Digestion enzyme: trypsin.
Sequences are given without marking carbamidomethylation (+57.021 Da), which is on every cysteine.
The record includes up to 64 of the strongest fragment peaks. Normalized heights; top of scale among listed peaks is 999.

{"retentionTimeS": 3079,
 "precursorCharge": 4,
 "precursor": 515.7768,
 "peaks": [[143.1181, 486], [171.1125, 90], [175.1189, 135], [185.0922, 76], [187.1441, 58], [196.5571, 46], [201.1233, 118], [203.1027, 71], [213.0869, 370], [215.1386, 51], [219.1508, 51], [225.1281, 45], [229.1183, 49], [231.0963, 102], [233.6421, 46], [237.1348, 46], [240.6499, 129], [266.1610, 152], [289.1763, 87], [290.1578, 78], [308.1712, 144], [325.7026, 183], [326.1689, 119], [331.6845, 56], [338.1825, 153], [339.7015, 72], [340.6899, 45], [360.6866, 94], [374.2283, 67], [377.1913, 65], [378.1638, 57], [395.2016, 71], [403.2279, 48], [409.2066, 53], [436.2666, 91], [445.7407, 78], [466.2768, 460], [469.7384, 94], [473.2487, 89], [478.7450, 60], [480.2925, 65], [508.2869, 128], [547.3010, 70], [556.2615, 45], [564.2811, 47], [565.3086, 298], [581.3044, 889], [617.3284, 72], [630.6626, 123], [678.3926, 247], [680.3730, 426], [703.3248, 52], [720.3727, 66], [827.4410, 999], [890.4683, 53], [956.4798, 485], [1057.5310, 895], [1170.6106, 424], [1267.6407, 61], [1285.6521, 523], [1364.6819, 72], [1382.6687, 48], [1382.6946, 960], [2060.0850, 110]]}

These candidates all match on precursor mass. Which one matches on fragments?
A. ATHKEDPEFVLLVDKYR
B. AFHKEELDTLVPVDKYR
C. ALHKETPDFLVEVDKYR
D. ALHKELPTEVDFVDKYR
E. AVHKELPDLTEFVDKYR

Answer: E
Tally of matched b and y ions: 8 for A, 7 for B, 7 for C, 9 for D and 24 for E.

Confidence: 99%
Ions assigned:
175.1189	y_1
338.1825	y_2
466.2768	y_3
233.6421	y_3²⁺
581.3044	y_4
680.3730	y_5
340.6899	y_5²⁺
827.4410	y_6
956.4798	y_7
478.7450	y_7²⁺
1057.5310	y_8
1170.6106	y_9
1285.6521	y_10
1382.6946	y_11
630.6626	y_15³⁺
473.2487	y_15⁴⁺
171.1125	b_2
308.1712	b_3
436.2666	b_4
565.3086	b_5
678.3926	b_6
339.7015	b_6²⁺
890.4683	b_8
445.7407	b_8²⁺
617.3284	b_11²⁺
225.1281	y_3-NH3²⁺
564.2811	y_4-NH3
331.6845	y_5-H2O²⁺
469.7384	y_7-H2O²⁺
1267.6407	y_10-H2O
1364.6819	y_11-H2O
290.1578	b_3-H2O
547.3010	b_5-H2O
143.1181	a_2
2060.0850	parent
185.0922	PD-CO internal
187.1441	LT-CO internal
201.1233	DL-CO internal
203.1027	TE-CO internal
213.0869	PD internal
215.1386	LT internal
229.1183	DL internal
231.0963	TE internal
237.1348	VH internal
266.1610	HK internal
326.1689	LPD internal
377.1913	HKE-H2O internal
378.1638	TEF internal
395.2016	HKE internal
508.2869	HKEL internal
556.2615	PDLTE internal
703.3248	PDLTEF internal